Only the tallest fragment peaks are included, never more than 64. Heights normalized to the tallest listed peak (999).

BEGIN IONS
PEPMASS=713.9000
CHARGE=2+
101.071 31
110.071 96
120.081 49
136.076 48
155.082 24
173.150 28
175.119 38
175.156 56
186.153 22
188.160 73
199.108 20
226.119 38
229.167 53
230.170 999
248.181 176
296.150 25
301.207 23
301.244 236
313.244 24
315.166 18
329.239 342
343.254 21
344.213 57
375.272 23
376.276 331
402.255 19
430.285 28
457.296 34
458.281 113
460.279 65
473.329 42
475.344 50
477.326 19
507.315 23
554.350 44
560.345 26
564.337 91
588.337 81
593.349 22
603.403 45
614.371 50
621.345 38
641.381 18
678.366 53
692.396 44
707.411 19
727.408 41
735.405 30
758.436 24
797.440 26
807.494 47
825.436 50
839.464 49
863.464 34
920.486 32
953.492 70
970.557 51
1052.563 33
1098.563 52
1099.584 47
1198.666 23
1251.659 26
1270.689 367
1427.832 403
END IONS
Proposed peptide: [TMT6plex]-VMQFQGMK[TMT6plex] (confident)
Formula: C58[13C]8H109N13[15N]2O15S2
Calculated monoisotopic mass: 1425.7878 Da
Mass error: -1.7 ppm
Matched intensity: 49%
Bonds covered: 7 of 7
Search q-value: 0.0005
Source protein: Legumain (LGMN, Q99538)
Observed mass: 1425.785 Da
Order taken from the database: none
Peak labels: {"101.071": "immonium Q", "120.081": "immonium F", "230.170": "tag ion", "301.244": "a1", "329.239": "b1", "376.276": "y1", "460.279": "b2", "507.315": "y2", "560.345": "a3", "564.337": "y3", "588.337": "b3", "692.396": "y4", "707.411": "a4", "735.405": "b4", "839.464": "y5", "863.464": "b5", "920.486": "b6", "1098.563": "y7"}

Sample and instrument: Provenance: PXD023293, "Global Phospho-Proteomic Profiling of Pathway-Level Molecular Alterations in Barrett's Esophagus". Organism of origin: Homo sapiens. Sample details: material: esophageal biopsy; multiplexed: Barrett's esophagus, paired adjacent normal and non-Barrett's control biopsies. Protease for the digest: trypsin. MS instrument: Q Exactive HF-X. Fragment peaks have been charge-reduced to 1+ wherever their charge could be determined.